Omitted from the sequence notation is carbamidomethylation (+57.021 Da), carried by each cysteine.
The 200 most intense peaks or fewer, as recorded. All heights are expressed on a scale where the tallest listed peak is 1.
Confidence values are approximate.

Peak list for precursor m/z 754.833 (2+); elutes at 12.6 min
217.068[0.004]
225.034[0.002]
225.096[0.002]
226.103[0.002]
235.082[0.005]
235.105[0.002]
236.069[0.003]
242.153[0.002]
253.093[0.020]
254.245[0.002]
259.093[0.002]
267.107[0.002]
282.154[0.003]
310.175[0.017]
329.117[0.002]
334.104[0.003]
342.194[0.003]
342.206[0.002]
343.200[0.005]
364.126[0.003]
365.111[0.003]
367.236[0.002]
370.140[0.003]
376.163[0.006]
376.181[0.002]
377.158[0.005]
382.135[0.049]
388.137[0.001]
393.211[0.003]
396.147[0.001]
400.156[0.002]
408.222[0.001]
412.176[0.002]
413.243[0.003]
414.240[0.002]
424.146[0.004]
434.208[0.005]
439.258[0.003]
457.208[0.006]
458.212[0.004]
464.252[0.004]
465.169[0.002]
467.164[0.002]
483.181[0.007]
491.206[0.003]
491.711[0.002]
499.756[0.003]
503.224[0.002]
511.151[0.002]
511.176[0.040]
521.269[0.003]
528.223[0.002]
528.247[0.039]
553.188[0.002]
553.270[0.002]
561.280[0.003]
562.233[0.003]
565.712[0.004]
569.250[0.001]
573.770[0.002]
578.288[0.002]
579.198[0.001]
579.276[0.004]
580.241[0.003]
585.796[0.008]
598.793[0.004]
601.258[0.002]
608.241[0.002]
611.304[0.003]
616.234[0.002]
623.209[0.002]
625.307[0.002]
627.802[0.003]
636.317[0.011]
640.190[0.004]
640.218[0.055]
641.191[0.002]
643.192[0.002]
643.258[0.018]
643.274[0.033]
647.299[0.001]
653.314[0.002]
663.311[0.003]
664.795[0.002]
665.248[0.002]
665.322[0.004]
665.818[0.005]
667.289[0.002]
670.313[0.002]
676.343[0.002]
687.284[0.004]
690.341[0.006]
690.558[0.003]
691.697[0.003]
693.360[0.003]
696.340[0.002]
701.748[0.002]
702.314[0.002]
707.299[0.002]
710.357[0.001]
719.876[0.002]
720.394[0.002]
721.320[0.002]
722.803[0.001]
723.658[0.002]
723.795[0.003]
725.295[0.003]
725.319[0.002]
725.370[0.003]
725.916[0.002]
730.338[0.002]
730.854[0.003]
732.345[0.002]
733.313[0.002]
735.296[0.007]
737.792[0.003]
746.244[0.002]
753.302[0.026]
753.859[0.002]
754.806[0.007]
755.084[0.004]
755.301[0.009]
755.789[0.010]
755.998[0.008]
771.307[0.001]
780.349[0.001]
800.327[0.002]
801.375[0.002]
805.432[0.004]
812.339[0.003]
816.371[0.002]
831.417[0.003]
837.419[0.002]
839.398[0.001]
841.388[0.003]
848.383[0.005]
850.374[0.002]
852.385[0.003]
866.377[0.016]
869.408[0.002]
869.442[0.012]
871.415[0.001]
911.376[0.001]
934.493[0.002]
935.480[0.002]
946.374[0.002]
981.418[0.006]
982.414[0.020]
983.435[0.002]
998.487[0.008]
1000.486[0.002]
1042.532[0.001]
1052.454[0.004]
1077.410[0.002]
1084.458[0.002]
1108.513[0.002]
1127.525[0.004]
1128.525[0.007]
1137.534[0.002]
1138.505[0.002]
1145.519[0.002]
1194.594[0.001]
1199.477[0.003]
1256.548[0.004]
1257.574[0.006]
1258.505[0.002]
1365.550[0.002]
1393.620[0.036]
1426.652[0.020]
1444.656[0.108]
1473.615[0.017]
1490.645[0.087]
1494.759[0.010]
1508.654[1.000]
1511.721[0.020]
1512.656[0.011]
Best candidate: DHEEELIDAM[+15.9949]YK, probability 99%
PTMs: oxidation on M10 | Formula: C64H97N15O25S | Explained intensity: 66% | Bonds covered: 10 of 11 | From protein: Fatty aldehyde dehydrogenase HFD1 (HFD1, Q04458) | Position in protein: 62-73 | Organism: Saccharomyces cerevisiae | Neutral mass: 1507.651 Da
Explained peaks: {"310.175": "y2", "457.208": "y3", "528.247": "y4", "643.274": "y5", "869.442": "y7", "998.487": "y8", "1127.525": "y9", "1393.620": "y11", "253.093": "b2", "382.135": "b3", "511.176": "b4", "640.218": "b5", "377.158": "b6²⁺", "866.377": "b7", "981.418": "b8", "491.206": "b8²⁺", "1052.454": "b9", "1199.477": "b10", "393.211": "y3-CH4SO", "464.252": "y4-CH4SO", "579.276": "y5-CH4SO", "235.082": "b2-H2O", "364.126": "b3-H2O", "735.296": "b6-H2O", "848.383": "b7-H2O", "225.096": "a2", "483.181": "a4", "1508.654": "precursor", "458.212": "y3+i", "491.711": "b8²⁺+i"}

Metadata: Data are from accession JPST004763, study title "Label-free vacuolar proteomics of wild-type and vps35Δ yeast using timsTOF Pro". The sample was obtained from Saccharomyces cerevisiae. Experimental condition: strain: BY4741; material: isolated vacuoles; genotype: wild type; time: stationary phase. Digest: trypsin. Data were collected on timsTOF Pro.